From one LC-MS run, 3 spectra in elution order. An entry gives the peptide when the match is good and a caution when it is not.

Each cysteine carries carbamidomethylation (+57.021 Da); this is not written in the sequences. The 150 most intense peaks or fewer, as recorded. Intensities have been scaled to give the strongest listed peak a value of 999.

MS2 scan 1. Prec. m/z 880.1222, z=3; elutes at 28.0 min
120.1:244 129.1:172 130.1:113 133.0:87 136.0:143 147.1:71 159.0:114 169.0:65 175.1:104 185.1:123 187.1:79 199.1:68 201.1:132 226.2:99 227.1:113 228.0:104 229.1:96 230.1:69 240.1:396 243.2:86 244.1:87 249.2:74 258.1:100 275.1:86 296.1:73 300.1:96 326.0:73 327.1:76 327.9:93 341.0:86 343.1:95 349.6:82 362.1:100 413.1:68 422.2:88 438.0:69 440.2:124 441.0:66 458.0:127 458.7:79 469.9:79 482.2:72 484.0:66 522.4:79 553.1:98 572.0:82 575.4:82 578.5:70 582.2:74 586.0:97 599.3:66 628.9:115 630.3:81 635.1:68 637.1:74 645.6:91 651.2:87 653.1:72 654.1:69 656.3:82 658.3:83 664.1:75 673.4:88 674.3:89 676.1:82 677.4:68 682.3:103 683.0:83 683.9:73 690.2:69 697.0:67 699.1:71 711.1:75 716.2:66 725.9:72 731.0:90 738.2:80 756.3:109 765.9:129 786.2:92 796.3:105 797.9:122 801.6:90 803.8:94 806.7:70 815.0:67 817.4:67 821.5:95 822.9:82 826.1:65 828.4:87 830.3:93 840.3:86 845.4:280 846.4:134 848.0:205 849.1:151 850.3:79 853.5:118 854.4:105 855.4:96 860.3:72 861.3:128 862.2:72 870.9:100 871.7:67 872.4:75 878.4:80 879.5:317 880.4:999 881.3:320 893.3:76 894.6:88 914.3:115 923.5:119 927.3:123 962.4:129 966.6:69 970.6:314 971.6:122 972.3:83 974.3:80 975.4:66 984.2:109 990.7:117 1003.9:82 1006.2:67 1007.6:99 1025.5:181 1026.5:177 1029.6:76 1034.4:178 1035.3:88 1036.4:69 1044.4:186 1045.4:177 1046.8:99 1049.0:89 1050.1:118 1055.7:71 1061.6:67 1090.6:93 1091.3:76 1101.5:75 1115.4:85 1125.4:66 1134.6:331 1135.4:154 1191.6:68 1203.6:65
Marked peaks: b3-18 = 240.1, y21^2 = 1134.6, y18^2 = 970.6, immonium F = 120.1, y10 = 1044.4, b20^2 = 1025.5, y19^2 = 1034.4, y1-18 = 129.1, y24^3 = 861.3, b5-18 or y13^3 = 440.2, y17^2 = 927.3, b15^2 = 797.9, y16^2 = 853.5, b2 = 159.0, b3 = 258.1, y3 = 362.1, y2 = 275.1, y20^2 = 1091.3, y1 = 147.1
Top hit: GTVISLQSFLCN[+0.9840]SDAPVGTTQVSKK, probability 0.55 / GTVISLQSFLCNSDAPVGTTQ[+0.9840]VSKK, probability 0.15 / GTVISLQSFLCNSDAPVGTTQVSKK isolated at M+1, probability 0.05 / something unlisted, probability 0.25

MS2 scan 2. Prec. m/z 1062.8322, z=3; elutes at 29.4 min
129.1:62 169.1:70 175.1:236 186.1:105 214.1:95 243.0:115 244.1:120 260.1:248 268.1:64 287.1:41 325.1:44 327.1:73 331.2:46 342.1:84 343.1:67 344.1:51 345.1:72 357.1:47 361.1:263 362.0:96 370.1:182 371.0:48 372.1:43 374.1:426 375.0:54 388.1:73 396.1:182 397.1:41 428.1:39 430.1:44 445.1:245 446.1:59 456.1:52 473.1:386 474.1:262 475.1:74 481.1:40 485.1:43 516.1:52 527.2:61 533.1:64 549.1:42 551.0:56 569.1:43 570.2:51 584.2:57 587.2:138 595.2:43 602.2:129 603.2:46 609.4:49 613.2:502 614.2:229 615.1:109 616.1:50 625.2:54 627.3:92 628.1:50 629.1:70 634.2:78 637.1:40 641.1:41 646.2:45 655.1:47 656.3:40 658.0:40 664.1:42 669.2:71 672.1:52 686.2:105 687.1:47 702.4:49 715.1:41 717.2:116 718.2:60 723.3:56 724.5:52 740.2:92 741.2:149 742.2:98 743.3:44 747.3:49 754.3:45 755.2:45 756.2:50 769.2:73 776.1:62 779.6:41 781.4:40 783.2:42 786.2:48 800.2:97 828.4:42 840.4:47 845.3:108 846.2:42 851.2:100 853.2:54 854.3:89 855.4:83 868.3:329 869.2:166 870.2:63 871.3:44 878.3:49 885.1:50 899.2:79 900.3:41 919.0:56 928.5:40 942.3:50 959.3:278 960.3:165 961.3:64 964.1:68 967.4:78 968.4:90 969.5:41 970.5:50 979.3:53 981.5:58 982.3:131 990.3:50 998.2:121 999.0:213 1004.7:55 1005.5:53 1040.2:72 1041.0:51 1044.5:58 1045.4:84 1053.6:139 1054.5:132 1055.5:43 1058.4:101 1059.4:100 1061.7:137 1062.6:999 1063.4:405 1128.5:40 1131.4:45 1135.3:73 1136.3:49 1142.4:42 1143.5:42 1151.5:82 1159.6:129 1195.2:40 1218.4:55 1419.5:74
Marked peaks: b3 = 374.1, b4 = 473.1, y7 = 959.3, y2 = 361.1, b2 = 260.1, a4 = 445.1, y1 = 175.1, y7 iso1 = 960.3, y19^2 = 1159.6, y4 = 602.2, y5 = 717.2, b2-17 = 243.0, y8 = 1058.4, b7 = 740.2, b6 = 669.2, y5 iso1 = 718.2, b7-17 = 723.3, b3 iso1 = 375.0, b4-17 = 456.1, b5 = 570.2, y7-17 = 942.3, b3-17 = 357.1, y4 iso1 = 603.2, y6-17 = 828.4
Top hit: MQNVPVAQ[+0.9840]PSCLEVNVSNCVNQDQLWR, probability 0.30 / MQNVPVAQPSCLEVN[+0.9840]VSNCVNQDQLWR, probability 0.25 / MQNVPVAQPSCLEVNVSNCVNQDQLWR isolated at M+1, probability 0.25 / something unlisted, probability 0.20

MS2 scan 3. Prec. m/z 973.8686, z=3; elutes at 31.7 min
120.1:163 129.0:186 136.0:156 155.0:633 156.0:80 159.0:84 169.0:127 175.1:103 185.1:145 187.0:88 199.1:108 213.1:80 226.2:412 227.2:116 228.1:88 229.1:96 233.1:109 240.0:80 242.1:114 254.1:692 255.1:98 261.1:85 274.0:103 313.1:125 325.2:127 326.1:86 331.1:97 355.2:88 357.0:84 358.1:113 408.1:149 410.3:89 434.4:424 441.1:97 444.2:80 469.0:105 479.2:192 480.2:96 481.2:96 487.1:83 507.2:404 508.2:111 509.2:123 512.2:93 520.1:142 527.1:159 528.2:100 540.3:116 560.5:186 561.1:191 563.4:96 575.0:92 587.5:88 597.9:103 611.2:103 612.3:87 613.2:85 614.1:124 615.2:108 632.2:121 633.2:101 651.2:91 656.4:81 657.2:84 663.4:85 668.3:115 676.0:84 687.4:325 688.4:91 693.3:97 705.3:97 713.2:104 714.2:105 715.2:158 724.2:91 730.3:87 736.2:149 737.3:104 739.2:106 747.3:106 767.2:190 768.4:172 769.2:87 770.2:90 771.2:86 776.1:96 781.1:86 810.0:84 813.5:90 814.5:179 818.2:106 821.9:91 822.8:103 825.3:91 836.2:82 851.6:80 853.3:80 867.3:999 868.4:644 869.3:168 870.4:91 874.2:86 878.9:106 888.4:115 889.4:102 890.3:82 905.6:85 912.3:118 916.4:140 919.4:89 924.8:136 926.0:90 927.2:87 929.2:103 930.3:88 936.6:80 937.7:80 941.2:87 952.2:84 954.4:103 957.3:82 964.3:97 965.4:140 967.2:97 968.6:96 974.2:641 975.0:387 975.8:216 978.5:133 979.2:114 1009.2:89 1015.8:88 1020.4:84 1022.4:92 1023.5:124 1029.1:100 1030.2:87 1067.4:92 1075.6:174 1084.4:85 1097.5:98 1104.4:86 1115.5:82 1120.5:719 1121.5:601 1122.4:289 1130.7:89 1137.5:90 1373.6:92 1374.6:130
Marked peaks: y8 = 867.3, y11 = 1120.5, y8 iso1 = 868.4, y11 iso1 = 1121.5, y8^2 = 434.4, y14^2 = 687.4, b24^2 = 1075.6, b5 = 527.1, y10 = 1023.5, b5-18 = 509.2, y6 = 713.2, y1 or a2 = 175.1, b3 = 331.1, y14 = 1373.6, b16^2 = 724.2, b12 = 1137.5, y7 = 770.2, b9 = 853.3
Top hit: TTQPVPGTANVAGVPGVPGVPGVPGPSLLQR, probability 0.90
Elemental formula: C130H215N37O39
Source protein: Brahma-associated protein of 60 kDa (Bap60, Q9VYG2)

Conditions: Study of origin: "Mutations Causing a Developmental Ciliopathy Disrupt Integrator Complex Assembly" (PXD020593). The study's record names Drosophila melanogaster and Homo sapiens. Nuclear extracts, anti-FLAG agarose immunoprecipitation, S-Trap digestion with trypsin; nanoLC-MS/MS on C18 PepMap column, Orbitrap Fusion, positive mode top-speed DDA with ion-trap CID MS/MS, label free. Conditions of this sample: strain: S2. Enzymatic digestion was performed using trypsin. Instrument of acquisition: Orbitrap Fusion. Fragments were measured at unit resolution, so match them within 0.5 m/z.